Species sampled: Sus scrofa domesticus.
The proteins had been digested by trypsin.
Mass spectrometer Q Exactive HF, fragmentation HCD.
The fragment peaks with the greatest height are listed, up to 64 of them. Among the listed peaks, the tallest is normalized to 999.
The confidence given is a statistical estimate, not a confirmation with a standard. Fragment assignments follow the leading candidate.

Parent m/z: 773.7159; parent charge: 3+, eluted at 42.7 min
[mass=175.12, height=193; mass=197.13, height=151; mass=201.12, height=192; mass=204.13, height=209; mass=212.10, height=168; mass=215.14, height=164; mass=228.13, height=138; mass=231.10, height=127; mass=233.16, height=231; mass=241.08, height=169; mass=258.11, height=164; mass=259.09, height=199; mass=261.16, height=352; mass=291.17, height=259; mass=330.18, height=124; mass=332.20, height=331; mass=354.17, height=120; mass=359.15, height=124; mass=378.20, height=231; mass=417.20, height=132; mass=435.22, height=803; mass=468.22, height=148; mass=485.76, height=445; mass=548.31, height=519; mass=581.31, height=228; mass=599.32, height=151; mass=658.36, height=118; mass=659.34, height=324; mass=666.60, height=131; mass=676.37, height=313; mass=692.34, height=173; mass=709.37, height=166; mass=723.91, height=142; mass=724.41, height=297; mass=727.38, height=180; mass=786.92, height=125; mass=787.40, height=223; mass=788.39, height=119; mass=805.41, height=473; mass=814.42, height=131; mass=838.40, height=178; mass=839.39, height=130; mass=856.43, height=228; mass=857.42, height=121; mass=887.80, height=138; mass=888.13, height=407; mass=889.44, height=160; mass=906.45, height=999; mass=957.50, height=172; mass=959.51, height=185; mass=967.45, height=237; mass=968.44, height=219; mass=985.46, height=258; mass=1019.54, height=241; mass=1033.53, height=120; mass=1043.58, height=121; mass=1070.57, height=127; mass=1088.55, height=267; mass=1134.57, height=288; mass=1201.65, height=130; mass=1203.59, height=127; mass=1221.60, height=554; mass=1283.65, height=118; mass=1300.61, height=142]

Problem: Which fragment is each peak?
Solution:
| m/z | ion |
|---|---|
| 204.13 | y2 +GK |
| 291.17 | y3 +S |
| 378.20 | y4 +S |
| 435.22 | y5 +G |
| 548.31 | y6 +L |
| 676.37 | y7 +Q |
| 805.41 | y8 +E |
| 906.45 | y9 +T |
| 1019.54 | y10 +L |
| 1134.57 | y11 +D |
| 1221.60 | y12 +S |
| 599.32 | b5 |
| 727.38 | b6 +Q |
| 985.46 | b8 +EE |
| 1300.61 | b11 +ISD |
| 658.36 | y7-H2O |
| 659.34 | y7-NH3 |
| 787.40 | y8-H2O |
| 788.39 | y8-NH3 |
| 1203.59 | y12-H2O |
| 468.22 | b4-H2O |
| 581.31 | b5-H2O |
| 709.37 | b6-H2O |
| 838.40 | b7-H2O |
| 839.39 | b7-NH3 |
| 967.45 | b8-H2O |
| 968.44 | b8-NH3 |
| 197.13 | internal LT-H2O |
| 201.12 | internal IS |
| 215.14 | internal LT |
| 228.13 | internal NL |
| 231.10 | internal TE |
| 241.08 | internal EE-H2O |
| 258.11 | internal QE |
| 259.09 | internal EE |
| 359.15 | internal TEQ |

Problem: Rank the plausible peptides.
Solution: ENKNLQEEISDLTEQLGSSGK
P(correct): 99%
Competing matches: none in contention

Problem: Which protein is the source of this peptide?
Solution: Myosin-7 (MYH7, P79293), residues 1501 to 1521 (not unique: other genes encoding it, 22).

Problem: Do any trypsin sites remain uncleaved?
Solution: The sequence shows 1: after K3.